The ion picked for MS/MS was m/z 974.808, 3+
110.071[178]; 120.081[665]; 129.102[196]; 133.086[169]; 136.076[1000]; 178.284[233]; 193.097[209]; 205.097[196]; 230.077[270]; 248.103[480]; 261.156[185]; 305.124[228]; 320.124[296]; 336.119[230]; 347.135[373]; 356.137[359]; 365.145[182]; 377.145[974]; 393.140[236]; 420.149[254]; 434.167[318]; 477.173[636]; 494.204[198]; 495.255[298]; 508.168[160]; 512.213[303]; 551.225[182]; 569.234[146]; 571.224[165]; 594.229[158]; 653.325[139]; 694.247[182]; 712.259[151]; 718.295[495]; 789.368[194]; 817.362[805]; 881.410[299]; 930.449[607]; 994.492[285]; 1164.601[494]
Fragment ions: 110.071: Imm-H | 120.081: Imm-F | 129.102: y1-H2O | 261.156: y2 | 356.137: b2 | 434.167: int(W[Dioxidation]TN) | 495.255: y4 | 571.224: b4 | 653.325: y6 | 718.295: b5 | 789.368: a6 | 817.362: b6 | 881.410: y8 | 930.449: b7 | 994.492: y9 | 1164.601: y11
Sequence: HW[Dioxidation]TNFVITENANDAIGILNNSASFNK (prob. 40%)
Neutral mass: 2921.402 Da

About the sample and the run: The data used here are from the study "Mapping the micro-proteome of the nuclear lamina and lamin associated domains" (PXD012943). The sample material stems from Mus musculus. The proteins had been digested by trypsin. Note that the data were acquired on LTQ Orbitrap with HCD fragmentation.